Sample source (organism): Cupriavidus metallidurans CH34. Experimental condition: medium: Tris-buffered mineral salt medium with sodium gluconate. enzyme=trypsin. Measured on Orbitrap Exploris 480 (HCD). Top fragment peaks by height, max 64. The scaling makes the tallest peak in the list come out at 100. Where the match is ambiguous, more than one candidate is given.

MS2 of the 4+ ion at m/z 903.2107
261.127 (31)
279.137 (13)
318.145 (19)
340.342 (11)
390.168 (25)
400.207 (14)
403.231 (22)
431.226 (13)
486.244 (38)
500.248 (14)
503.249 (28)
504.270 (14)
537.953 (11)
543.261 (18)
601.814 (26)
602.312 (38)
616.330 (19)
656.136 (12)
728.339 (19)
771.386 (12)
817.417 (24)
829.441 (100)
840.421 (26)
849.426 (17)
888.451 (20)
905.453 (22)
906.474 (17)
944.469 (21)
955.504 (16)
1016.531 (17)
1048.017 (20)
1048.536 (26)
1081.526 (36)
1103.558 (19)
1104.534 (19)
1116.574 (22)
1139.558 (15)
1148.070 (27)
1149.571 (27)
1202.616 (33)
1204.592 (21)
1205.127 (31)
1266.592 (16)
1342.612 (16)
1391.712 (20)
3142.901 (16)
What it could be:
#1 IM(ox)EILSNATNVIAEGEVLQLLNM(ox)HDPEVTVER [99%]
Modified residues: oxidation on M2 and oxidation on M23
Elemental formula: C154H257N41O54S2
Precursor error: +2.0 ppm
Bonds covered: 18 of 31
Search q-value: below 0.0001
Source protein: Octaprenyl diphosphate synthase (ispB, Q1LIP7)
Protein positions: 134-165
Taxon: Cupriavidus metallidurans
Fragment ions:
403.231	y3
504.270	y4
829.441	y7
944.469	y8
1081.526	y9
1342.612	y11
728.339	y12++
905.453	y15++
1048.017	y18++
1148.070	y20++
1204.592	y21++
261.127	b2
390.168	b3
503.249	b4
616.330	b5
817.417	b7
888.451	b8
1103.558	b10
1202.616	b11
840.421	y14-NH3++
1139.558	y20-NH3++